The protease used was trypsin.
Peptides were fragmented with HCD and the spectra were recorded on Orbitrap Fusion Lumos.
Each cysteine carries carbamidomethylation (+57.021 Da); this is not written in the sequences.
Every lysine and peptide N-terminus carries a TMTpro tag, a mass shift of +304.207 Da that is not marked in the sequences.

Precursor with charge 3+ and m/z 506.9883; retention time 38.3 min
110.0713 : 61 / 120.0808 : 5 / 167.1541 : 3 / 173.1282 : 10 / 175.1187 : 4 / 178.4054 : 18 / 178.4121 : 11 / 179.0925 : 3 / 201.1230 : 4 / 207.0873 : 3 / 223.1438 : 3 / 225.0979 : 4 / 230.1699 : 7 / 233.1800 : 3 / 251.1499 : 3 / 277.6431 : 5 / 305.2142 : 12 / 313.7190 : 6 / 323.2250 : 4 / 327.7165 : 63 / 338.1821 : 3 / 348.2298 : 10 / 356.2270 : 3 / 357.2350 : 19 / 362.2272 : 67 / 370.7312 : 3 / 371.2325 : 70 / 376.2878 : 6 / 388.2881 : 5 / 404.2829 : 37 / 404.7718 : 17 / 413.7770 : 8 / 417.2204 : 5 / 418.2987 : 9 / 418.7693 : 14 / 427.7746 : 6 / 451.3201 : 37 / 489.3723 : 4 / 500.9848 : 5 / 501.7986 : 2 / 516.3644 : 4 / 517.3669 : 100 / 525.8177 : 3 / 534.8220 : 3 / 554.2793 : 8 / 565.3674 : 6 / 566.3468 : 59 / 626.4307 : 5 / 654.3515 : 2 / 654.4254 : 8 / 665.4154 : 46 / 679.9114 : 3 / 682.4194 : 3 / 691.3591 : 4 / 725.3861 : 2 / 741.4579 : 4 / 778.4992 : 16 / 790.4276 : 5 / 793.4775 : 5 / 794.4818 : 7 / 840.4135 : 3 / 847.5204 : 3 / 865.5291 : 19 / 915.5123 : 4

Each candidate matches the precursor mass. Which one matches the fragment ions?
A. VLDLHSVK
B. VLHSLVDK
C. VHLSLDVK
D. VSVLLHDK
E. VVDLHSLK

Option B. Matching b and y ions: 5 for A, 14 for B, 11 for C, 4 for D and 3 for E.

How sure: confident, 99%
Identified fragments: y1 451.3201; y2 566.3468; y3 665.4154; y4 778.4992; y5 865.5291; y6²⁺ 501.7986; b1 404.2829; b2 517.3669; b3 654.4254; b3²⁺ 327.7165; b4 741.4579; b4²⁺ 371.2325; b5²⁺ 427.7746; b7²⁺ 534.8220; y5-H2O 847.5204; b4-H2O²⁺ 362.2272; b5-H2O²⁺ 418.7693; b7-H2O²⁺ 525.8177; a1 376.2878; a2 489.3723; a3 626.4307; p-H2O³⁺ 500.9848; int. SL-CO 173.1282; int. SL 201.1230; int. HS-H2O 207.0873; int. HS 225.0979; int. LH 251.1499; int. LHS 338.1821; H immonium 110.0713; intact tag 305.2142